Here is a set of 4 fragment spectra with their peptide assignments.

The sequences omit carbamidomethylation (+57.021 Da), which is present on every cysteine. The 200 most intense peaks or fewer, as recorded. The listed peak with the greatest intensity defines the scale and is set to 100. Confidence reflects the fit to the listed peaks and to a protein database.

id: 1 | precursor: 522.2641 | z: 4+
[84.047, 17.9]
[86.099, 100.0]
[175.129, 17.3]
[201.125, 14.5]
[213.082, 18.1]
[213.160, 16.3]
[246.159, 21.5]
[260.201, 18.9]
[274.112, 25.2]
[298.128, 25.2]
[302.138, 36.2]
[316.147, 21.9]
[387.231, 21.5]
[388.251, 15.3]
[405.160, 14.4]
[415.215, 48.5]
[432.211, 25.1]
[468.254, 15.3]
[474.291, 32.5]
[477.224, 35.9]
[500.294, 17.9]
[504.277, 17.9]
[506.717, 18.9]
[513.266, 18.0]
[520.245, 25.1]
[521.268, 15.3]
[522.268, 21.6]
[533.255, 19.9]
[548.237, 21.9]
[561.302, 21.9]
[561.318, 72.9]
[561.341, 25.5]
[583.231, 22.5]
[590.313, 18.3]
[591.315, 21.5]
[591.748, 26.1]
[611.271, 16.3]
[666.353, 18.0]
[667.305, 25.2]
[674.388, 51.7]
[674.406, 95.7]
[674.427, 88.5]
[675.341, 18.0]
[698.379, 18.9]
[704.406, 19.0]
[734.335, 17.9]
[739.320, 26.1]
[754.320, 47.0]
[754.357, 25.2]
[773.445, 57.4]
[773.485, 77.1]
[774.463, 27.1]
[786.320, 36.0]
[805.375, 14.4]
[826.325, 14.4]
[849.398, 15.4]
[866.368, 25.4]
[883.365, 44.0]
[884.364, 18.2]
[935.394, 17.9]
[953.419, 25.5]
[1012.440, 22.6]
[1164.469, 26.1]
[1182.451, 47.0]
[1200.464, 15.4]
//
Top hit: DNPHFQSGETSIVISDVLK
Probability: 0.90
Close rivals: n/a
Elemental formula: C91H144N24O32; Mass error: -5.1 ppm; Species: Homo sapiens; Precursor neutral mass: 2085.027 Da
Marked peaks:
m/z 86.099: immonium L/I
m/z 260.201: y2
m/z 405.160: b7-NH3^2+
m/z 474.291: y4
m/z 506.717: b9^2+
m/z 522.268: p^4+
m/z 548.237: b10-H2O^2+
m/z 561.318: y5
m/z 591.748: b11-H2O^2+
m/z 674.406: y6
m/z 739.320: b6
m/z 754.357: b14-H2O^2+
m/z 773.485: y7
m/z 883.365: b8
m/z 884.364: b8 iso1

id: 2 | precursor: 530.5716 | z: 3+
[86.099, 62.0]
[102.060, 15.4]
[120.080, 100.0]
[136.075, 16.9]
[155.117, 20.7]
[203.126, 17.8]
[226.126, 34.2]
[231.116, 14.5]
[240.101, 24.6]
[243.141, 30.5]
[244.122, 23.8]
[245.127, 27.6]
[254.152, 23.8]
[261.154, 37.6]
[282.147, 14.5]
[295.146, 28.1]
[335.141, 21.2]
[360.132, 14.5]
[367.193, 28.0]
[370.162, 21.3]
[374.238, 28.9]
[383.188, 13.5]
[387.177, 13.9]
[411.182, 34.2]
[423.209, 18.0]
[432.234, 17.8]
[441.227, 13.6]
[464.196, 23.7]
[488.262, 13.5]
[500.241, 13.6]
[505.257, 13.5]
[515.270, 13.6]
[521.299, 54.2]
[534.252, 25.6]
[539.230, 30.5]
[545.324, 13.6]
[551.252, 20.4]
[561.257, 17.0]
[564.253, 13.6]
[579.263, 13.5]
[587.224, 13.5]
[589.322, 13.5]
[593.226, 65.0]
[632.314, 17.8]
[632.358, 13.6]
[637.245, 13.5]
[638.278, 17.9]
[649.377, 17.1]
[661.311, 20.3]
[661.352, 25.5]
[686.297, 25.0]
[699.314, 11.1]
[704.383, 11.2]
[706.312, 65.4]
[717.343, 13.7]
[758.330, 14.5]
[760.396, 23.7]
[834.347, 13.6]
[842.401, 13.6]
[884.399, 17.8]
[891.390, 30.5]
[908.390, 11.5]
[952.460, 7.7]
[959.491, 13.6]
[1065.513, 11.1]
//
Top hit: VMFSSFGQIEECR
Probability: 0.90
Close rivals: n/a
Elemental formula: C68H104N18O22S2; Mass error: -5.3 ppm; Species: Homo sapiens; Precursor neutral mass: 1588.693 Da
Marked peaks:
m/z 86.099: immonium L/I
m/z 120.080: immonium F
m/z 231.116: b2
m/z 464.196: y3
m/z 593.226: y4
m/z 699.314: b6
m/z 706.312: y5
m/z 884.399: b8
m/z 891.390: y7

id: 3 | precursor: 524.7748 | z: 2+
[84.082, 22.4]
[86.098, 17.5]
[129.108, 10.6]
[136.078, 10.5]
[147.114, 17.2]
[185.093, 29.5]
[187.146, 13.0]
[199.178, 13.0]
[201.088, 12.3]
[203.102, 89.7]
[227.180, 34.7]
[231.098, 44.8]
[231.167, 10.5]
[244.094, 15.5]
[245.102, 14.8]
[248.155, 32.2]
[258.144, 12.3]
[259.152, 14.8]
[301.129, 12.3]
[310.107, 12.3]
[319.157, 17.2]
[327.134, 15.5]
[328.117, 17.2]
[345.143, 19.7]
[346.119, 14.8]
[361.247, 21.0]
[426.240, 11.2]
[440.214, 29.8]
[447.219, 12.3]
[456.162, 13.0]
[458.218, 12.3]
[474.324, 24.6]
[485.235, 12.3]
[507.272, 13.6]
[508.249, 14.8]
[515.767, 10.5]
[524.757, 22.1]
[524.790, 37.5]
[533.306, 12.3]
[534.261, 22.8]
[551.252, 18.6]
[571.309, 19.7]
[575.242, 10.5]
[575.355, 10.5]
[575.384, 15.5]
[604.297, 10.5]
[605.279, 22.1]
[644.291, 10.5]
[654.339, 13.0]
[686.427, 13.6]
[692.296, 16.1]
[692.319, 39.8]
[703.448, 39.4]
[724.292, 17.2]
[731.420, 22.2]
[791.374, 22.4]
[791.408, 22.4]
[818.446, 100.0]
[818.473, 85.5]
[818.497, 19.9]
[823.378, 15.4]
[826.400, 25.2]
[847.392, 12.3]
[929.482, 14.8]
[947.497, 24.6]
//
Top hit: TEDQTLITK
Probability: 0.99
Close rivals: n/a
Elemental formula: C44H77N11O18; Mass error: -9.3 ppm; Species: Homo sapiens; Precursor neutral mass: 1047.535 Da
Marked peaks:
m/z 84.082: immonium K-NH3
m/z 86.098: immonium L/I
m/z 147.114: y1
m/z 203.102: a2
m/z 231.098: b2
m/z 327.134: int DQT-H2O
m/z 328.117: b3-H2O
m/z 345.143: int DQT
m/z 346.119: b3
m/z 361.247: y3
m/z 474.324: y4
m/z 515.767: p-H2O^2+
m/z 575.242: b5
m/z 575.384: y5
m/z 703.448: y6
m/z 818.473: y7
m/z 929.482: y8-H2O
m/z 947.497: y8

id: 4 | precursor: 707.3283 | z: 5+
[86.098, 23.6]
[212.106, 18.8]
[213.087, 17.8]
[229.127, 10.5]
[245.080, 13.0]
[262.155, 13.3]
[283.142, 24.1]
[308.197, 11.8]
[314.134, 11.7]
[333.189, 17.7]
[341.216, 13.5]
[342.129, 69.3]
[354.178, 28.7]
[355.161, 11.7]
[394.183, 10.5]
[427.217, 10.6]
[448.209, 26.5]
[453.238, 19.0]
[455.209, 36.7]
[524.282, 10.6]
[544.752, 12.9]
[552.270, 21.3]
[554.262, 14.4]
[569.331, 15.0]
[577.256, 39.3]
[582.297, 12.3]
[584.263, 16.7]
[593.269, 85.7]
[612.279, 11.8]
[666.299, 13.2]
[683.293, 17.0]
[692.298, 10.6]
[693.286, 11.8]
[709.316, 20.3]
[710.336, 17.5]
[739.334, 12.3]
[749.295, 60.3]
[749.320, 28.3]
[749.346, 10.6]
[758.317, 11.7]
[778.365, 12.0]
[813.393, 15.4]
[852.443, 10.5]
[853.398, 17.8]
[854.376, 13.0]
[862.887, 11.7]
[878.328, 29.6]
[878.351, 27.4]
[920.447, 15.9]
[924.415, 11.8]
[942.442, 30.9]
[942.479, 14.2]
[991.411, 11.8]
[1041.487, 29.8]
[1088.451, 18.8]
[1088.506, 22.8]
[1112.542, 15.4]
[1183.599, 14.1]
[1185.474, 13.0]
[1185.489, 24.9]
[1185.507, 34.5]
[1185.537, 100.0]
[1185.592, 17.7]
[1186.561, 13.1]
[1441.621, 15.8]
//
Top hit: LGLGIDEDEVAAEEPNAAVPDEIPPLEGDEDASR
Probability: 0.90
Close rivals: n/a
Elemental formula: C149H234N38O61; Mass error: -9.2 ppm; Species: Homo sapiens; Precursor neutral mass: 3531.605 Da
Marked peaks:
m/z 86.098: immonium L/I
m/z 213.087: int PD
m/z 262.155: y2
m/z 283.142: int PNA
m/z 308.197: int IPP
m/z 333.189: y3
m/z 341.216: b4
m/z 342.129: int PDE
m/z 354.178: int PNAA
m/z 448.209: y4
m/z 544.752: y10^2+
m/z 552.270: int PDEIP
m/z 569.331: b6
m/z 577.256: y5
m/z 584.263: y11-H2O^2+
m/z 593.269: y11^2+
m/z 692.298: y6
m/z 749.295: y7
m/z 813.393: b8
m/z 878.351: y8
m/z 924.415: b9-H2O
m/z 942.442: b9
m/z 1088.506: y10
m/z 1112.542: b11
m/z 1183.599: b12
m/z 1185.537: y11

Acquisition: Sample organism: Homo sapiens. Digestion was done with trypsin. For these measurements the instrument was TripleTOF 5600.